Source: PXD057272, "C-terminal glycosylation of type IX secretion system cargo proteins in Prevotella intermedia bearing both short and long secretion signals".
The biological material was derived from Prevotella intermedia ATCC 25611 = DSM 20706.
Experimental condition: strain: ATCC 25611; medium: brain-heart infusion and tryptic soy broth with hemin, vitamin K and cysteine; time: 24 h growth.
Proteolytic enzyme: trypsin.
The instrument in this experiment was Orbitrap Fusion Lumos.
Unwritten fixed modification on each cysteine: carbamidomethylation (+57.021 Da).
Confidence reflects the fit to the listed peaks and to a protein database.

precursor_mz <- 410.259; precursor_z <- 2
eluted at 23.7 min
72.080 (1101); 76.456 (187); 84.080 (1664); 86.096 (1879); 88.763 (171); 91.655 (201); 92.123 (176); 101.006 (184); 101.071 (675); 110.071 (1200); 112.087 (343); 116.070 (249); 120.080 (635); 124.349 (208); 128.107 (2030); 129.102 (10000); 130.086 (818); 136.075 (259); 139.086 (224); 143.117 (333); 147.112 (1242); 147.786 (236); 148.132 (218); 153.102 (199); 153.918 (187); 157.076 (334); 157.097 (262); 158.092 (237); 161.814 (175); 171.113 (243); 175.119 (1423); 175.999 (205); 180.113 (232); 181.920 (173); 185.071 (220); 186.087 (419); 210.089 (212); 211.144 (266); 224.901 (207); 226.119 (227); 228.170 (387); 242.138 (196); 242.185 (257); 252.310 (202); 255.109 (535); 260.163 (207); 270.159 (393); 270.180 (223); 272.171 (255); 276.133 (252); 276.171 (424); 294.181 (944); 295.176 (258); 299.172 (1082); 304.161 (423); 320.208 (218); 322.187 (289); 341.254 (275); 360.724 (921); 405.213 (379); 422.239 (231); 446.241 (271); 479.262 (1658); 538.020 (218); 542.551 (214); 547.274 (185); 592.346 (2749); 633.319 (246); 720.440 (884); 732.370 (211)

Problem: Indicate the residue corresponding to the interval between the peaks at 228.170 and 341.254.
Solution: A difference of 113.084 is observed; it matches leucine or isoleucine (L/I), residue mass 113.084.

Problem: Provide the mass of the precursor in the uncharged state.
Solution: 818.503 Da [(m/z − 1.00728) × 2].

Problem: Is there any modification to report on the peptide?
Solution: No.

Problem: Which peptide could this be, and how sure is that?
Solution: VKIGQFK [0.99]

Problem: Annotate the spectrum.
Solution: 147.112 is y1; 294.181 is y2; 422.239 is y3; 479.262 is y4; 592.346 is y5; 720.440 is y6; 360.724 is y6(2+); 228.170 is b2; 341.254 is b3; 129.102 is y1-18; 130.086 is y1-17; 276.171 is y2-18; 405.213 is y3-17; 211.144 is b2-17; 299.172 is IGQ internal; 446.241 is IGQF internal; 72.080 is Imm-V; 84.080 is Imm-K-17; 86.096 is Imm-L/I; 101.071 is Imm-Q; 120.080 is Imm-F

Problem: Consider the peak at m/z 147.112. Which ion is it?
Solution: Ion y1 is the peak at m/z 147.112: the last residue (K), charge 1+.